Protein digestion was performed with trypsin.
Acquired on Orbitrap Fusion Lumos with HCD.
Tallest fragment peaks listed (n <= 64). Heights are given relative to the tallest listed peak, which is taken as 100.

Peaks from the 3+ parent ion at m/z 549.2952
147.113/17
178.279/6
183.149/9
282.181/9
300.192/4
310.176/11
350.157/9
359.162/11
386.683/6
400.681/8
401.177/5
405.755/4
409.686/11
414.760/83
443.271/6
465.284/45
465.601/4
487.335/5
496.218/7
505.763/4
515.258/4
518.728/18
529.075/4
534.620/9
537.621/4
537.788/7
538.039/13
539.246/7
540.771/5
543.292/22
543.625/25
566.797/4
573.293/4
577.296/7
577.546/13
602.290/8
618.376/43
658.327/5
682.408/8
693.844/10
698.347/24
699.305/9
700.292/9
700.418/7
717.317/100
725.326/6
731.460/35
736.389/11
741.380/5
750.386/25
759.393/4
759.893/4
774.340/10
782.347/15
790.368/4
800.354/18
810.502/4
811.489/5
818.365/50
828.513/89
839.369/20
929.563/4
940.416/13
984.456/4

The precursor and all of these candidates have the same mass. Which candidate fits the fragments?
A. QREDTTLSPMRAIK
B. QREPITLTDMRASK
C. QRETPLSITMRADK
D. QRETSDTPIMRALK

Choice D, QRETSDTPIMRALK. b and y ions with a match: 6 for A, 2 for B, 3 for C and 17 for D.

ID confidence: 99%
Matched peaks: 147.113 -> y1 | 487.335 -> y4 | 618.376 -> y5 | 731.460 -> y6 | 828.513 -> y7 | 414.760 -> y7²⁺ | 929.563 -> y8 | 465.284 -> y8²⁺ | 515.258 -> b4 | 602.290 -> b5 | 717.317 -> b6 | 359.162 -> b6²⁺ | 818.365 -> b7 | 409.686 -> b7²⁺ | 658.327 -> b11²⁺ | 693.844 -> b12²⁺ | 750.386 -> b13²⁺ | 811.489 -> y7-NH3 | 699.305 -> b6-H2O | 700.292 -> b6-NH3 | 350.157 -> b6-H2O²⁺ | 800.354 -> b7-H2O | 400.681 -> b7-H2O²⁺ | 401.177 -> b7-NH3²⁺ | 741.380 -> b13-H2O²⁺ | 790.368 -> a7 | 543.292 -> prec-H2O³⁺ | 543.625 -> prec-NH3³⁺ | 682.408 -> int. PIMRAL